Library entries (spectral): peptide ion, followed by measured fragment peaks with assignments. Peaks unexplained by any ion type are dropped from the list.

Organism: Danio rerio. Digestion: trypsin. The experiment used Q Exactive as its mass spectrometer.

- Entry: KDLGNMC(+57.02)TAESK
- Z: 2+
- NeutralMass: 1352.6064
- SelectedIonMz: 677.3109
|Mass|relative abundance|ion|
|---|---|---|
|101.107|52|a1|
|129.102|1000|y1-H2O|
|130.085|129|y1-NH3|
|147.112|446|y1|
|226.117|65|b2-H2O|
|234.142|68|y2|
|244.128|58|b2|
|357.209|52|b3|
|434.223|109|y4|
|604.247|57|b11++|
|613.256|343|y11++|
|642.282|64|b6-NH3|
|659.307|496|b6|
|668.303|229|prec-H2O++|
|668.790|168|prec-NH3++|
|920.383|144|b8|
|1207.500|113|b11|
|1225.513|283|y11|
//
Estimated probability: 0.99

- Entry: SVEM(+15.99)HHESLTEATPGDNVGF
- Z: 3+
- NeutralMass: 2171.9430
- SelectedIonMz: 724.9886
|Mass|relative abundance|ion|
|---|---|---|
|155.081|102|internal-PG|
|157.097|48|internal-VG|
|159.112|257|a2|
|166.086|486|y1|
|169.096|45|b2-H2O|
|173.128|209|internal-SL-CO|
|187.108|118|b2|
|201.123|191|internal-SL|
|223.107|399|y2|
|229.118|49|internal-VE|
|230.077|47|internal-DN|
|231.098|70|internal-TE|
|270.108|398|internal-PGD|
|284.124|48|internal-TEA-H2O|
|302.134|75|internal-TEA|
|316.150|48|b3|
|371.155|65|internal-TPGD|
|384.150|1000|internal-PGDN|
|433.676|44|b7++|
|468.184|45|b8-H2O++|
|477.191|113|b8++|
|483.219|281|internal-PGDNV|
|524.728|49|b9-H2O++|
|533.732|76|b9++|
|540.240|66|internal-PGDNVG|
|575.253|211|b10-H2O++|
|584.259|129|b10++|
|639.773|159|b11-H2O++|
|648.777|312|b11++|
|675.288|117|b12-H2O++|
|684.296|448|b12++|
|688.292|117|y7-NH3|
|705.316|153|y7|
|734.821|213|b13++|
|737.305|82|b6|
|802.349|49|b7-CH4SO|
|860.369|54|y9-NH3|
|866.342|121|b7|
|869.373|86|b16++|
|917.396|44|b17-H2O++|
|917.887|66|b17-NH3++|
|926.393|109|b17++|
|953.374|72|b8|
|1002.462|43|b9-CH4SO|
|1048.458|104|b9-H2O|
|1066.460|131|b9|
|1149.501|83|b10-H2O|
|1167.516|59|b10|
|1232.554|50|b11-CH4SO|
|1296.556|102|b11|
|1303.593|79|b12-CH4SO|
|1367.586|146|b12|
|1450.626|330|b13-H2O|
|1468.635|191|b13|
//
Estimated probability: 0.98

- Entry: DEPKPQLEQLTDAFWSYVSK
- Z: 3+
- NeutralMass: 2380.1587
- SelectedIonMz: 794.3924
|Mass|relative abundance|ion|
|---|---|---|
|217.081|1000|a2|
|234.145|811|y2|
|245.075|542|b2|
|288.118|127|internal-TDA|
|333.215|202|y3|
|339.200|199|internal-PQL|
|342.130|99|b3|
|371.189|161|internal-QLE|
|419.168|118|internal-WSY-H2O|
|437.180|103|internal-WSY|
|452.251|169|internal-EPKP|
|468.247|203|internal-PQLE|
|469.237|111|b8++|
|496.276|372|y4|
|533.261|114|b9++|
|564.346|151|internal-PKPQL|
|583.306|771|y5|
|596.298|288|internal-PQLEQ|
|640.324|111|b11++|
|693.390|600|internal-PKPQLE|
|695.333|217|b6|
|769.384|769|y6|
|808.417|324|b7|
|916.449|442|y7|
|937.456|395|b8|
|987.489|415|y8|
|1065.520|520|b9|
|1102.514|577|y9|
|1203.564|465|y10|
|1316.635|181|y11|
//
Estimated probability: 0.99

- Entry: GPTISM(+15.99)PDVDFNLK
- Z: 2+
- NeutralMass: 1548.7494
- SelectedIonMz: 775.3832
|Mass|relative abundance|ion|
|---|---|---|
|120.080|551|F immonium|
|127.086|310|a2|
|129.102|728|y1-H2O|
|130.085|289|y1-NH3|
|147.112|668|y1|
|155.081|391|b2|
|228.134|317|a3|
|238.118|533|b3-H2O|
|256.129|792|b3|
|260.195|116|y2|
|312.156|133|internal-PDV|
|351.200|195|b4-H2O|
|427.181|263|internal-PDVD|
|521.305|224|y4|
|574.249|119|internal-PDVDF|
|591.288|115|y10++|
|636.335|200|y5|
|688.291|215|internal-PDVDFN|
|735.391|261|y6|
|743.378|149|prec-CH4SO++|
|947.483|1000|y8|
|1030.520|181|y9-CH4SO|
|1094.523|180|y9|
|1181.542|355|y10|
//
Estimated probability: 0.99